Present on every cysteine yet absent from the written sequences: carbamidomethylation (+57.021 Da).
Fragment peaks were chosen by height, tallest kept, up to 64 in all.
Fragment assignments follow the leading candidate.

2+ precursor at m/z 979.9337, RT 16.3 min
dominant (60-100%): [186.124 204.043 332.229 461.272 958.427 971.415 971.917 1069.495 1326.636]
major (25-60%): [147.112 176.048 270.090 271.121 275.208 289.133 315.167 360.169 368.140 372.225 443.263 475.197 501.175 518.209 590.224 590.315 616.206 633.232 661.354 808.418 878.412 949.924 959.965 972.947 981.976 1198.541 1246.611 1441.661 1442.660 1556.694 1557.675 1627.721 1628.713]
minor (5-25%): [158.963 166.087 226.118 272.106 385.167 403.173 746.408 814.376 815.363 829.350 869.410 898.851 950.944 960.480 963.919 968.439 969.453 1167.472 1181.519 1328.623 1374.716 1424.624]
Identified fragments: 147.112 is y1; 275.208 is y2; 332.229 is y3; 461.272 is y4; 590.315 is y5; 661.354 is y6; 808.418 is y7; 968.439 is y8; 1069.495 is y9; 1198.541 is y10; 1326.636 is y11; 1441.661 is y12; 1556.694 is y13; 1627.721 is y14; 814.376 is y14^2; 878.412 is y15^2; 204.043 is b1; 403.173 is b3; 518.209 is b4; 633.232 is b5; 443.263 is y4-18; 1181.519 is y10-17; 1424.624 is y12-17; 869.410 is y15-18^2; 385.167 is b3-18; 501.175 is b4-17; 616.206 is b5-17; 176.048 is a1; 971.415 is precursor-17^2; 186.124 is internal-GK; 315.167 is internal-KAD; 971.917 is precursor-17^2 M+1; 1442.660 is y12 M+1; 1628.713 is y14 M+1
Top candidate: [Carbamyl]-CKADDKETCFAEEGKK
Chance of being right: 0.99
Not ruled out: nothing close
Monoisotopic mass: 1957.8510 Da
Precursor error: +1.0 ppm
Intensity explained: 65%
Protein's organism: Homo sapiens

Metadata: The sample derives from Homo sapiens. Conditions of this sample: material: lung tissue; clinical group: lung squamous cell carcinoma tumor; method: label-free LC-MS/MS, Q Exactive, basic reversed-phase fractionation; fraction: bRPLC fraction 07. These are HCD spectra.